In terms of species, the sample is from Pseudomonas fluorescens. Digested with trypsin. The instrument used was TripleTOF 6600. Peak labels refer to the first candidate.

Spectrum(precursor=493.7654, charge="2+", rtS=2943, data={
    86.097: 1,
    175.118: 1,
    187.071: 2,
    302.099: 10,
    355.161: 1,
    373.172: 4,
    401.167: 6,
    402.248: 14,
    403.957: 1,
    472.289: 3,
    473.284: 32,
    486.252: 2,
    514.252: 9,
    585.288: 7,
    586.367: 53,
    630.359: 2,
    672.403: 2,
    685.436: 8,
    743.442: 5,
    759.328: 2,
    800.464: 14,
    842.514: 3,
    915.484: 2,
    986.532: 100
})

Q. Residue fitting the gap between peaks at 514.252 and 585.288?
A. The interval measures 71.036 and matches alanine (A), residue mass 71.037.

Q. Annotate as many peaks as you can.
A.
* 175.118 = y1
* 402.248 = y4
* 473.284 = y5
* 586.367 = y6
* 685.436 = y7
* 800.464 = y8
* 915.484 = y9
* 187.071 = b2
* 302.099 = b3
* 401.167 = b4
* 514.252 = b5
* 585.288 = b6
* 373.172 = a4
* 986.532 = prec
* 86.097 = imm. L/I

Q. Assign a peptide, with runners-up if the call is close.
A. ADDVLAGAVR (99%)

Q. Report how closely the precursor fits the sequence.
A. Using the theoretical m/z of 493.7669, one obtains an error of -3.0 ppm.